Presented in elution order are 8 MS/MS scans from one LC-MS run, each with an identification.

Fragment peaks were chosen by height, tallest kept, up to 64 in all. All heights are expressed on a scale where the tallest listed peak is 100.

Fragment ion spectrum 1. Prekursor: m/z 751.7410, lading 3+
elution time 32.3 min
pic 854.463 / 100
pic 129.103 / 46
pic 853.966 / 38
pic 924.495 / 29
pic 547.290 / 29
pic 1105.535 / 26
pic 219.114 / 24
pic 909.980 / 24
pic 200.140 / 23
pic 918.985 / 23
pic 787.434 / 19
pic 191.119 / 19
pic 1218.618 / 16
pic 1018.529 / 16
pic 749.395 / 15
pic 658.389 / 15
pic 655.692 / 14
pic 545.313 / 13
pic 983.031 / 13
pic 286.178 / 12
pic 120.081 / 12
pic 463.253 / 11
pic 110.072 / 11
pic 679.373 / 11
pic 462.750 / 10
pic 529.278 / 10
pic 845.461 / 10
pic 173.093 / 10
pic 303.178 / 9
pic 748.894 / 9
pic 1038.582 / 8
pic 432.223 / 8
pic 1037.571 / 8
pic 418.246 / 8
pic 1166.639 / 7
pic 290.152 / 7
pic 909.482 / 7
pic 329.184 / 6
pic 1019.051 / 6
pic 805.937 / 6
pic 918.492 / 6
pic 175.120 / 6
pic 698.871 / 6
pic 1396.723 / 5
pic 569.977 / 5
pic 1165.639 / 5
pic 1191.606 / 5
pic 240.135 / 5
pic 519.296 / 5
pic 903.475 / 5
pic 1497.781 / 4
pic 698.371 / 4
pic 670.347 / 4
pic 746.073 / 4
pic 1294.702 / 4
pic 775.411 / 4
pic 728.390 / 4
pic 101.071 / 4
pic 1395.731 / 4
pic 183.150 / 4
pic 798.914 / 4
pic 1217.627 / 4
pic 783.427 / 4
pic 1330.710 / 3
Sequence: AFAKEPLTTEQIHELLEAGR (prob. 99%)
Protein match: Nitroreductase domain-containing protein (C3Y92_12475, A0A4P6HLW1); Residues: 15-34
Ion assignments:
y_1	175.120
y_3	303.178
y_4	432.223
y_5	545.313
y_6	658.389
y_7	787.434
y_8	924.495
y_8(2+)	462.750
y_9	1037.571
y_9(2+)	519.296
y_10	1165.639
y_12	1395.731
y_12(2+)	698.371
y_13(2+)	748.894
y_15(2+)	853.966
y_16(2+)	918.492
b_2	219.114
b_3	290.152
b_4	418.246
b_5	547.290
y_16-18(2+)	909.482
y_16-17(2+)	909.980
b_5-18	529.278
a_2	191.119
int(AK)	200.140
int(AKE)	329.184
int(PLTTEQ)	670.347
imm Q	101.071
imm H	110.072
imm F	120.081
y_8(2+) isotope	463.253
y_12(2+) isotope	698.871
y_13(2+) isotope	749.395
y_9 isotope	1038.582
y_10 isotope	1166.639
y_12 isotope	1396.723

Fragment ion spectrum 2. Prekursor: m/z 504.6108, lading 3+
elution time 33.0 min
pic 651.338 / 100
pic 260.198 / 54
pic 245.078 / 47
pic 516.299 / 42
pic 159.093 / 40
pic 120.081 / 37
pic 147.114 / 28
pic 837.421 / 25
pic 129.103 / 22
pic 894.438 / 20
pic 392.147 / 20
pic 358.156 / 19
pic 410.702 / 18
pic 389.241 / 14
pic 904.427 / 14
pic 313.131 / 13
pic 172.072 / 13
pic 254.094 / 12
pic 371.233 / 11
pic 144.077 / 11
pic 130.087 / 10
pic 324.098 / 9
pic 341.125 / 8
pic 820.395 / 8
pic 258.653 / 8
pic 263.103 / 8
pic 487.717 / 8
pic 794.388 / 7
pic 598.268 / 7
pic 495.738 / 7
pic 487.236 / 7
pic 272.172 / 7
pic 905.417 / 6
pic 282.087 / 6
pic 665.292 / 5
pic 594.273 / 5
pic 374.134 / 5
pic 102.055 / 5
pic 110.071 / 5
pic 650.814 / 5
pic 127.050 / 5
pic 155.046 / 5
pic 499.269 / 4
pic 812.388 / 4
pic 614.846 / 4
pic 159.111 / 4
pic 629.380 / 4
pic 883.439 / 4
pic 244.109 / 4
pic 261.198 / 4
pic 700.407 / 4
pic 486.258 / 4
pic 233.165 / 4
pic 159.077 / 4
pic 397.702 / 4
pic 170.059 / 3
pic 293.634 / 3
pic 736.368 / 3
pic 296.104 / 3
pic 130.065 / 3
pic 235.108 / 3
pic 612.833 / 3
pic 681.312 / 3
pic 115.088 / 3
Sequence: IHDMTLTAIPLMR (prob. 90%)
Protein match: Uncharacterized protein (C3Y92_08535, A0A4V0YQS0); Residues: 421-433
Ion assignments:
y_4	516.299
y_4(2+)	258.653
y_5	629.380
b_5	598.268
b_8	883.439
y_4-17	499.269
b_7-18	794.388
b_7-18(2+)	397.702
imm H	110.071

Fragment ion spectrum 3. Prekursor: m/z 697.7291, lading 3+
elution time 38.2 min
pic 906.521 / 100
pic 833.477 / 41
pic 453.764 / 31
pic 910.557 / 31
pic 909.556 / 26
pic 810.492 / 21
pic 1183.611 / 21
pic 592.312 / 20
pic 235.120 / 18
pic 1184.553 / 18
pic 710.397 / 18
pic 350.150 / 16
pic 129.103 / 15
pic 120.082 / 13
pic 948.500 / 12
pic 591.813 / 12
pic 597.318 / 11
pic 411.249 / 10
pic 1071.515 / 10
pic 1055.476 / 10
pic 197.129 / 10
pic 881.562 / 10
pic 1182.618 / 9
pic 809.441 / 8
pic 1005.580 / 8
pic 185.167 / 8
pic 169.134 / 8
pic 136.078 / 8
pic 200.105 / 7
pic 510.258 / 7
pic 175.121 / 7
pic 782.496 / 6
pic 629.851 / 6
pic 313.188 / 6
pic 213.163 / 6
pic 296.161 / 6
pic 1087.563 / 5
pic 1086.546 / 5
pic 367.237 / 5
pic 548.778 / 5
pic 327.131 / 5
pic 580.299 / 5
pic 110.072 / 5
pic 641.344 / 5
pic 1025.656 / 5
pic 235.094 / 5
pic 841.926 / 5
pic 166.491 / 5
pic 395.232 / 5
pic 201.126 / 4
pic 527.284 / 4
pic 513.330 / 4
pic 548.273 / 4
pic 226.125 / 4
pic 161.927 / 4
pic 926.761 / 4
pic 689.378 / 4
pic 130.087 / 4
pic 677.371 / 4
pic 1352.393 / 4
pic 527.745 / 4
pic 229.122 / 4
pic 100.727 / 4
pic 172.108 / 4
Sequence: RGVDVLGIVPHDPIMFAVR (prob. 90%)
Protein match: AAA domain-containing protein (C3Y92_09495, A0A4P6HJQ3); Residues: 193-211
Ion assignments:
y_1	175.121
y_7	833.477
y_8	948.500
y_10	1182.618
y_10(2+)	591.813
y_11(2+)	641.344
b_8	810.492
b_9	909.556
b_12(2+)	629.851
y_12-17(2+)	689.378
a_8	782.496
a_9	881.562
int(PHD)	350.150
int(GIVP)	367.237
imm H	110.072
imm F	120.082

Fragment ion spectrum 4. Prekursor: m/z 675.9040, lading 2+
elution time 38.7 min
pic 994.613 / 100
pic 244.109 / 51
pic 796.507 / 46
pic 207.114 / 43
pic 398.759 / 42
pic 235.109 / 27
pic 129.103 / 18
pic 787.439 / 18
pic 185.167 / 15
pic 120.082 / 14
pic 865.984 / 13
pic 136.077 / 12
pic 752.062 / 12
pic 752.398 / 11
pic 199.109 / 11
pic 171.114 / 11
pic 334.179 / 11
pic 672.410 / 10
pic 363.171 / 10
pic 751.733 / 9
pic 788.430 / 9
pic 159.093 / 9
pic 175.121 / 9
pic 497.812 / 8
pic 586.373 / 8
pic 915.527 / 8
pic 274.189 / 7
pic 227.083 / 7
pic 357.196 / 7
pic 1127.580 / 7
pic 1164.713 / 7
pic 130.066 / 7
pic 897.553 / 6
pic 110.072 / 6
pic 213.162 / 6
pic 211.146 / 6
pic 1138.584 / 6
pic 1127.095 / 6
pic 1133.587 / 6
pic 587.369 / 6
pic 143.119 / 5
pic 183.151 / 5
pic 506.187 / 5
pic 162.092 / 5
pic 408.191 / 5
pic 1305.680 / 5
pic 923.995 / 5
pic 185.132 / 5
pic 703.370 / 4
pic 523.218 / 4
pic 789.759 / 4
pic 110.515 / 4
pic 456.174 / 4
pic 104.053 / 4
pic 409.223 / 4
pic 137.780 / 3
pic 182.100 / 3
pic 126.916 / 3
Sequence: WGIPTPIVNVVR (prob. 99%)
Protein match: Histidine kinase (C3Y92_11480, A0A4P6HKW7); Residues: 194-205
Ion assignments:
y_1	175.121
y_2	274.189
y_5	586.373
y_7	796.507
y_7(2+)	398.759
y_8	897.553
y_9	994.613
y_9(2+)	497.812
y_11	1164.713
b_2	244.109
b_3	357.196
int(GI-28)	143.119
int(GI)	171.114
int(IP-28)	183.151
int(IV-28)	185.167
int(PT)	199.109
int(IP)	211.146
int(IV)	213.162
imm W	159.093

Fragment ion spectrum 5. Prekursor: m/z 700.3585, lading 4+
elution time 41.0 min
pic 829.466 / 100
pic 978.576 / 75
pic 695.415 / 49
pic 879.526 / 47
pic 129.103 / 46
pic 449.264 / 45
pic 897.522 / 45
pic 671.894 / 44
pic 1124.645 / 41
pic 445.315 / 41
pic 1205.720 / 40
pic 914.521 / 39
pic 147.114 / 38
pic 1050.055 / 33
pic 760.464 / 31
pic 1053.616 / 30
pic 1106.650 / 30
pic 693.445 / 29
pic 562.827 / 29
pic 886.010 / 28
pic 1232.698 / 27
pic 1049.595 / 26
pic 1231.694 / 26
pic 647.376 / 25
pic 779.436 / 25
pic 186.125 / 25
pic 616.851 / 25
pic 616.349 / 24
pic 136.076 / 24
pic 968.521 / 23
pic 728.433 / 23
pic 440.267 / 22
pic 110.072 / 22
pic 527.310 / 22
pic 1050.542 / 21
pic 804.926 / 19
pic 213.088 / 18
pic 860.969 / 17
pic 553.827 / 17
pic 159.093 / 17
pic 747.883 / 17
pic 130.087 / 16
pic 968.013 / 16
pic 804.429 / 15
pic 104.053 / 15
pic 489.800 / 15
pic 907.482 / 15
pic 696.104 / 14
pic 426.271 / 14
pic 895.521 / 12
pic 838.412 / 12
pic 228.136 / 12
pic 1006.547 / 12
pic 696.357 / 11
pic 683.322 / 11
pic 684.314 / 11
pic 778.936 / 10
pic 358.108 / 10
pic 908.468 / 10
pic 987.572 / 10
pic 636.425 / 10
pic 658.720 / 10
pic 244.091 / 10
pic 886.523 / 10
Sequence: QDMLNVYDVLLHDHVVMMKDAALK (prob. 90%)
Protein match: Large ribosomal subunit protein uL4 (rplD, A0A4V0YR38); Residues: 177-200
Ion assignments:
y_1	147.114
y_8	907.482
y_9	1006.547
y_13(2+)	747.883
y_14(2+)	804.429
y_15(2+)	860.969
y_17(2+)	968.013
b_2	244.091
y_1-18	129.103
y_1-17	130.087
b_3-17	358.108
b_6-18	683.322
b_6-17	684.314
b_14-18(2+)	838.412
precursor-17(4+)	696.104
imm M	104.053
imm H	110.072
imm Y	136.076
precursor-17(4+) isotope	696.357
y_14(2+) isotope	804.926
y_17(2+) isotope	968.521

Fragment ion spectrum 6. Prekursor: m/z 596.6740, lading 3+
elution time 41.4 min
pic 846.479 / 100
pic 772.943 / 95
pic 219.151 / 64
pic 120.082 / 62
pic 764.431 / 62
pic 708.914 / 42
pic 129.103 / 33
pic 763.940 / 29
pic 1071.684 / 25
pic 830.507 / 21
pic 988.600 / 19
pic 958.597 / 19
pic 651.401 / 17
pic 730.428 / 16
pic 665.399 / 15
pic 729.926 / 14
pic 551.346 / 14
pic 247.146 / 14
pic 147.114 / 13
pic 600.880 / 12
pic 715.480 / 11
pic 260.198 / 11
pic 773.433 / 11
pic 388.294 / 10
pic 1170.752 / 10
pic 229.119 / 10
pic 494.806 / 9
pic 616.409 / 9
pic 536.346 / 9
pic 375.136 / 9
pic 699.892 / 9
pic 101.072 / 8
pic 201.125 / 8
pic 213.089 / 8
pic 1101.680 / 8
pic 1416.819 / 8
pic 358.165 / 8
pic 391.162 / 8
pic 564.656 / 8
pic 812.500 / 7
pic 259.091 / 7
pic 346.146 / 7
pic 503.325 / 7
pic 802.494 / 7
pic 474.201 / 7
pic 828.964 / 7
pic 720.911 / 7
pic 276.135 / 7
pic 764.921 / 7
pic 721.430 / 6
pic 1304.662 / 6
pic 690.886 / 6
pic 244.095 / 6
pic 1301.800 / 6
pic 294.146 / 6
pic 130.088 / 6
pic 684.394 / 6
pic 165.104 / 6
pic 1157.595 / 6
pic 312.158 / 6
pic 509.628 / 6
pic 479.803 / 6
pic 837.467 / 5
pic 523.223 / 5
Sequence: ETVEEVISVFRPLAAK (prob. 90%)
Protein match: Sensory/regulatory protein RpfC (C3Y92_11755, A0A4P6HRE3); Residues: 196-211
Ion assignments:
y_1	147.114
y_7	802.494
y_9	988.600
y_9(2+)	494.806
y_10	1101.680
y_10(2+)	551.346
y_11(2+)	600.880
y_12(2+)	665.399
y_13(2+)	729.926
y_1-18	129.103
y_1-17	130.088
y_2-17	201.125
y_13-18(2+)	720.911
b_2-18	213.089
b_3-18	312.158
int(VEE)	358.165
imm F	120.082
y_13(2+) isotope	730.428

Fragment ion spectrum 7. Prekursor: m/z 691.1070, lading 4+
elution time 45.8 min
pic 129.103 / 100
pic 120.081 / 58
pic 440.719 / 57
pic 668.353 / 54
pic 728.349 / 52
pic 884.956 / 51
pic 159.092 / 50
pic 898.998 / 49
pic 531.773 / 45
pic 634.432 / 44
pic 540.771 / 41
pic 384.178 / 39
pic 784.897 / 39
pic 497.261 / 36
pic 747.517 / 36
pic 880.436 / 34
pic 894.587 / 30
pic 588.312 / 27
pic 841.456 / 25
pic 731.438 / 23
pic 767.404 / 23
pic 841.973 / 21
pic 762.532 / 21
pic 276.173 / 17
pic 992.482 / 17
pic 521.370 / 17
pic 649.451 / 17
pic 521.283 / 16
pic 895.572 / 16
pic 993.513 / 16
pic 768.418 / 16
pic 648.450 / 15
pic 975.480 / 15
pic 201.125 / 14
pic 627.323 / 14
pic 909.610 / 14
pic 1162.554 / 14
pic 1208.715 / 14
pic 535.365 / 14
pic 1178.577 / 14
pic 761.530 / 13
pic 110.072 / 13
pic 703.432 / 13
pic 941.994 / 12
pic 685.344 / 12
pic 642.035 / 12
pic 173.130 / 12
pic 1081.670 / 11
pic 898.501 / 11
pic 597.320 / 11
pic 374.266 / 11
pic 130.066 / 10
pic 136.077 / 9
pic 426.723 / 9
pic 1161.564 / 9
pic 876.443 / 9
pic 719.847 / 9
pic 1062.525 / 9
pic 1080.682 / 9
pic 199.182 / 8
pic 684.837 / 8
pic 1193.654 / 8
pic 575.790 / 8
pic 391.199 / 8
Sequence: HDRTGAELLSLISDDENKVFGAAFR (prob. 90%)
Protein match: Peptidase M16 (C3Y92_01585, A0A4P6HFW0); Residues: 27-51
Ion assignments:
y_5	521.283
y_6	668.353
y_11(2+)	627.323
y_12(2+)	684.837
y_13(2+)	728.349
y_14(2+)	784.897
y_16(2+)	884.956
b_7(2+)	384.178
b_8	880.436
b_8(2+)	440.719
b_9	993.513
b_9(2+)	497.261
b_10(2+)	540.771
b_11(2+)	597.320
y_13-17(2+)	719.847
y_16-17(2+)	876.443
b_10-18	1062.525
b_10-18(2+)	531.773
b_11-18(2+)	588.312
int(LS-28)	173.130
int(LS)	201.125
imm H	110.072
imm F	120.081
y_12(2+) isotope	685.344

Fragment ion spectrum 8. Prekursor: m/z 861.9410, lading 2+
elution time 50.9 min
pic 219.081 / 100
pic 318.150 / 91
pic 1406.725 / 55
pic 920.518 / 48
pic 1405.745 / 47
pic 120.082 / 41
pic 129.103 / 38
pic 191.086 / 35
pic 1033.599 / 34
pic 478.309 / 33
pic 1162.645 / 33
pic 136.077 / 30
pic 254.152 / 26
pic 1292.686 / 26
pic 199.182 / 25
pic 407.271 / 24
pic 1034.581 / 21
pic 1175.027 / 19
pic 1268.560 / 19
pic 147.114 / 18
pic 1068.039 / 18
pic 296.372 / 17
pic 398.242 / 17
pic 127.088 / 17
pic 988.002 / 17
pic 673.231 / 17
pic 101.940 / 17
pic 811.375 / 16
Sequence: M(ox)AVNEELAELEAFLK (prob. 99%)
Protein match: Ribosomal RNA small subunit methyltransferase H (rsmH, A0A4P6HZ71); Residues: 216-230
Ion assignments:
y_1	147.114
y_3	407.271
y_4	478.309
y_8	920.518
y_9	1033.599
y_10	1162.645
y_12	1405.745
b_2	219.081
b_3	318.150
y_1-18	129.103
b_3-64	254.152
a_2	191.086
imm F	120.082

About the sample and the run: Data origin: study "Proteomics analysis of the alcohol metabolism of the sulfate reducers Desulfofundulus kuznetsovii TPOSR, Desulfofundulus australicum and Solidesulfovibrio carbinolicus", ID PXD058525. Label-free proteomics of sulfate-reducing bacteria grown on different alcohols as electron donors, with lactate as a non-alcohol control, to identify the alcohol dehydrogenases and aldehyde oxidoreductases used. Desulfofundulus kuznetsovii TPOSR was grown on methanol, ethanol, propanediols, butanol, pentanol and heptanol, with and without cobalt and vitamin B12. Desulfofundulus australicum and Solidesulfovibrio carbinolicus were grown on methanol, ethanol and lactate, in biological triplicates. Experimental condition: material: cells; genotype: wild type; treatment: electron donor: methanol; dose: 20 mM; medium: sulfate basal medium with cobalt and vitamin B12; time: mid-exponential phase. The protease used was trypsin. Data were collected with HCD fragmentation on Orbitrap Exploris 480.